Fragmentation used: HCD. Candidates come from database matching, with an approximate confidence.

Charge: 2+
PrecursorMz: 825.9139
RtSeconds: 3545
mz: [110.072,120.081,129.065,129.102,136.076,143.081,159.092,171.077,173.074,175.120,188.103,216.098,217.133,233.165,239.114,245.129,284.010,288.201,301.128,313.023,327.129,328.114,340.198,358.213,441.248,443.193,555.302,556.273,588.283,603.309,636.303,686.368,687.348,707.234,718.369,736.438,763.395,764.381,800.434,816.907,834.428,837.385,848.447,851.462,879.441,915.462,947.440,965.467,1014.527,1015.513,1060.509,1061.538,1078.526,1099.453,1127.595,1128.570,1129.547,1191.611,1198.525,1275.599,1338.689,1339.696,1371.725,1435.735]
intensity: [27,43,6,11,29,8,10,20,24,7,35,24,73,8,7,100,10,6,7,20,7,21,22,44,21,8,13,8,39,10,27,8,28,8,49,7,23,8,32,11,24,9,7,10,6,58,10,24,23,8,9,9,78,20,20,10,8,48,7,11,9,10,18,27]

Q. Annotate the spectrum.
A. 340.198 -> y(3) +HAL; 441.248 -> y(4) +T; 588.283 -> y(5) +M[+15.9949]; 687.348 -> y(6) +V; 800.434 -> y(7) +L; 915.462 -> y(8) +D; 1078.526 -> y(9) +Y; 1191.611 -> y(10) +L; 1338.689 -> y(11) +F; 1435.735 -> y(12) +P; 718.369 -> y(12)^2; 216.098 -> b(2) +NT; 736.438 -> y(7)-CH4SO; 851.462 -> y(8)-CH4SO; 1014.527 -> y(9)-CH4SO; 1060.509 -> y(9)-H2O; 1371.725 -> y(12)-CH4SO; 686.368 -> y(12)-CH4SO^2; 443.193 -> b(4)-NH3; 556.273 -> b(5)-NH3; 188.103 -> a(2); 816.907 -> p-H2O^2; 217.133 -> PF-CO internal; 239.114 -> TH internal; 245.129 -> PF internal; 358.213 -> PFL internal; 636.303 -> PFLYD internal; 110.072 -> imm. H; 120.081 -> imm. F; 136.076 -> imm. Y; 1339.696 -> y(11) 13C

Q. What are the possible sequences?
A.
* NTPFLYDLVM[+15.9949]THAL: 0.99

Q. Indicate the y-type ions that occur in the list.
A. y3, y4, y5, y6, y7, y8, y9, y10, y11 and y12.